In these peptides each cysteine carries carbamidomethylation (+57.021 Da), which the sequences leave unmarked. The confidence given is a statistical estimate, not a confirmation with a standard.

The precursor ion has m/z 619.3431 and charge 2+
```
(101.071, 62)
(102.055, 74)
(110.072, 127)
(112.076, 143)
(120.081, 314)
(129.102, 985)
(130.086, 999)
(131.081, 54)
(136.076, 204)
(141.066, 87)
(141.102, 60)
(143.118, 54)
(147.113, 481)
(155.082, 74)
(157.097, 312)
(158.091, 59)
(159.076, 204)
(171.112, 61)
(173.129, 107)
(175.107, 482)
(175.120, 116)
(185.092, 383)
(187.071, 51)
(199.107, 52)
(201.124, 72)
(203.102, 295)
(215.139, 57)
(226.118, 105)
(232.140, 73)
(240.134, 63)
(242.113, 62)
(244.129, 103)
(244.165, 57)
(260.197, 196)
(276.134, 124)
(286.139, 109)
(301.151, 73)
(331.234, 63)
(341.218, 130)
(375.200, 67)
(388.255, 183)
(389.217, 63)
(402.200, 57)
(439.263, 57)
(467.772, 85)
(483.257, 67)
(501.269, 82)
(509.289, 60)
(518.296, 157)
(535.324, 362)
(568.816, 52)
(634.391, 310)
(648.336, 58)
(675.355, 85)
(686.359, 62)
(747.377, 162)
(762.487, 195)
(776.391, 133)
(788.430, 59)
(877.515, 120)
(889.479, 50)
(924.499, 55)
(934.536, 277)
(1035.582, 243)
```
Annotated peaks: 147.11: y1 +K, 260.20: y2 +L, 331.23: y3 +A, 388.26: y4 +G, 535.32: y5 +F, 634.39: y6 +V, 762.49: y7 +K, 877.52: y8 +N[+0.9840], 439.26: y8(2+), 934.54: y9 +G, 467.77: y9(2+), 1035.58: y10 +T, 518.30: y10(2+), 568.82: y11(2+) +T, 203.10: b2 +TT, 129.10: y1-18, 130.09: y1-17, 509.29: y10-18(2+), 185.09: b2-18, 286.14: b3-18, 175.11: a2, 131.08: TG-28 internal, 141.07: TG-18 internal, 159.08: TG internal, 244.13: N[+0.9840]K internal, 276.13: FGA internal, 301.15: GN[+0.9840]K internal, 375.20: VFGA internal, 389.22: FGAL internal, 402.20: TGN[+0.9840]K internal, 120.08: immonium F
Rank 1: TTTGN[+0.9840]KVFGALK, probability 0.99
PTMs: deamidation on N5; Formula: C55H92N14O18; Matched intensity: 71%; Cleavages seen: 11 of 11; From protein: Large ribosomal subunit protein uL18 (RPL5, P46777); Protein positions: 153-164; Species: Homo sapiens; Order not fixed by the main ion series: none

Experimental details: Origin (species): Homo sapiens. Experimental condition: strain: HUVEC (primary human umbilical vein endothelial cells); material: endothelial cells; treatment: interleukin 1-beta; extract: nuclear protein fraction; method: label-free DDA, Q Exactive. Proteins were subjected to digestion with trypsin. The method of fragmentation was HCD.